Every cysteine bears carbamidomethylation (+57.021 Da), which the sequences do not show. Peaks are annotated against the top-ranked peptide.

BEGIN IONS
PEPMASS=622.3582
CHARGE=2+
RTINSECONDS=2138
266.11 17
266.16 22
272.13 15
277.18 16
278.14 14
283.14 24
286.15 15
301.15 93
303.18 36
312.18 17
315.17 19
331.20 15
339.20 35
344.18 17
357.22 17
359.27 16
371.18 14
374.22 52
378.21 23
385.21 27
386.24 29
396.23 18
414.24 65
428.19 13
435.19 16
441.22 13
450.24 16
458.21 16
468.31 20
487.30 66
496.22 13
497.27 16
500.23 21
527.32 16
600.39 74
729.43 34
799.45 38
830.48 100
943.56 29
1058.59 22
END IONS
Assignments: 303.18: y3 +AGR, 374.22: y4 +A, 487.30: y5 +L, 600.39: y6 +L, 729.43: y7 +E, 830.48: y8 +T, 943.56: y9 +I, 1058.59: y10 +D, 301.15: b3 +GKD, 414.24: b4 +I, 286.15: y3-NH3, 283.14: b3-H2O, 497.27: b5-H2O, 386.24: a4, 357.22: int KDI
Hits:
1. GKDITELLAAGR (99%)
Mods: none
Theoretical neutral mass: 1242.6932 Da
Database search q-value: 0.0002
Taxon: Hordeum vulgare
Observed mass: 1242.702 Da
Order not fixed by the main ion series: G1-K2, A10-R12

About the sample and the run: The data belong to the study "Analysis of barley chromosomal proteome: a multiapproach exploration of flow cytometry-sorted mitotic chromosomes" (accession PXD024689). Sample source (organism): Hordeum vulgare. The protein sample was treated with trypsin for digestion. Which instrument? maXis.